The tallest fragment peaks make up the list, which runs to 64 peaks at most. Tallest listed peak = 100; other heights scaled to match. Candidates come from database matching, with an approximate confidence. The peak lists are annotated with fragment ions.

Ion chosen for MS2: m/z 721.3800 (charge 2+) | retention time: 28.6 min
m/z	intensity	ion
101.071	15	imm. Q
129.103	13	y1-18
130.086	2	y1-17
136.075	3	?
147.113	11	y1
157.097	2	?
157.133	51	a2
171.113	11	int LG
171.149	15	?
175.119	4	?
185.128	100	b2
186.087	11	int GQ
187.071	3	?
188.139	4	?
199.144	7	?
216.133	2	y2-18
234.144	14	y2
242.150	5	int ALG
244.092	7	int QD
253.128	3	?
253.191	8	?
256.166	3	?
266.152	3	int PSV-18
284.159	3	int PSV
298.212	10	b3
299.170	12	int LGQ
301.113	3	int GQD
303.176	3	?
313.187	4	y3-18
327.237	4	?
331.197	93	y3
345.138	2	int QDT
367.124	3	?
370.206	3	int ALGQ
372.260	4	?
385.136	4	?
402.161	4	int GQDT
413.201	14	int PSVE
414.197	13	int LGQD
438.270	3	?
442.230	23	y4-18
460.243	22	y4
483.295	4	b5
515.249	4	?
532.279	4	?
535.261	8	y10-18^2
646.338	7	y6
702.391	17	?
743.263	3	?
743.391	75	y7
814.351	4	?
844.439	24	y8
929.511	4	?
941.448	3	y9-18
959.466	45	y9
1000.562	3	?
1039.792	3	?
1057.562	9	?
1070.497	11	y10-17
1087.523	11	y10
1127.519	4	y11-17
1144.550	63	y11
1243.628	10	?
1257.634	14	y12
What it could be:
1. LALGQDTPSVEPSK (prob. 99%)
Modified residues: none
Monoisotopic mass: 1440.7460 Da
Explained intensity: 84%
Bonds covered: 11 of 13
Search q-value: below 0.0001
Neutral mass: 1440.745 Da
Probably mixed in: VVGEGANLGLTQAGR (2+), giving y1 175.119, b2 199.144, b3 256.166, y3 303.176, y5 532.279, y7 702.391, y9 929.511

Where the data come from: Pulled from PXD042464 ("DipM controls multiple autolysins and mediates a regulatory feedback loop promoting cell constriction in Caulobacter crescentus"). The analysed material came from Caulobacter vibrioides. Sample details: strain: NA1000 derivative; material: cells; extract: anti-FLAG co-immunoprecipitation after formaldehyde crosslinking. The enzyme used for digestion was trypsin. Mass spectrometer: Q Exactive Plus. Fragmentation method: HCD.